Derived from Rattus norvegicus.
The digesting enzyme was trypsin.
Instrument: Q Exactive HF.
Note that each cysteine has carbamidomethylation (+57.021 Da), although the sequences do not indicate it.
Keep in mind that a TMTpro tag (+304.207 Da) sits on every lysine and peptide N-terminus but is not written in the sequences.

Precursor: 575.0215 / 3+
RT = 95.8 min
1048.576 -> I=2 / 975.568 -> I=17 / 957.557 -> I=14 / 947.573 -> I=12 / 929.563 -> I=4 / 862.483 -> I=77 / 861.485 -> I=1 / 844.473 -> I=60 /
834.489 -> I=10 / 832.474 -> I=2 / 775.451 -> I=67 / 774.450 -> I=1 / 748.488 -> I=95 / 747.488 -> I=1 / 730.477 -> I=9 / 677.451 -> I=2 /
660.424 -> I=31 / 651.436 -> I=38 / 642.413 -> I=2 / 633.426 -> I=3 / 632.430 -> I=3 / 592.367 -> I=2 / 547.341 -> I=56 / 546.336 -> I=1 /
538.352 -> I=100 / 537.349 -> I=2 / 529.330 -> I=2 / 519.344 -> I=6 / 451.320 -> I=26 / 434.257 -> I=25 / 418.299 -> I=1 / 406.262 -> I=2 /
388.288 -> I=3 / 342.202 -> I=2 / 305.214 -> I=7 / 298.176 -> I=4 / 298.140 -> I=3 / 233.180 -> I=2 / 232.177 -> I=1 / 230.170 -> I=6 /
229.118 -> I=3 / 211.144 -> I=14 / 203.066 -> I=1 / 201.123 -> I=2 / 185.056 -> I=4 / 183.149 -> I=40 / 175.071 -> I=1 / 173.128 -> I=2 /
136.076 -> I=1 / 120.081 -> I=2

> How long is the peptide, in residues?
The peptide is 10 residues long.

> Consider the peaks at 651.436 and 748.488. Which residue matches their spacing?
The residue mass of proline (P) is 97.053, which matches the gap of 97.052.

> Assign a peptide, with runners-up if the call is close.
{"ELLDSLPLSK": "99%"}

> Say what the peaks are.
173.13 int SL-CO, 175.07 int DS-CO, 183.15 int LP-CO, 185.06 int DS-H2O, 201.12 int SL, 203.07 int DS, 211.14 int LP, 229.12 int LD, 298.18 int SLP, 305.21 intact tag, 342.20 int LLD, 406.26 a1, 434.26 b1, 451.32 y1, 519.34 a2, 529.33 b2-H2O, 538.35 y2, 547.34 b2, 632.43 a3, 633.43 y3-H2O, 642.41 b3-H2O, 651.44 y3, 660.42 b3, 730.48 y4-H2O, 748.49 y4, 775.45 b4, 834.49 a5, 844.47 b5-H2O, 862.48 b5, 947.57 a6, 957.56 b6-H2O, 975.57 b6

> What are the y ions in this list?
y1, y2, y3 and y4.

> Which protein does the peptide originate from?
CDC16 cell division cycle 16 homolog (S. cerevisiae) (Cdc16, Q4V884), residues 183 to 192.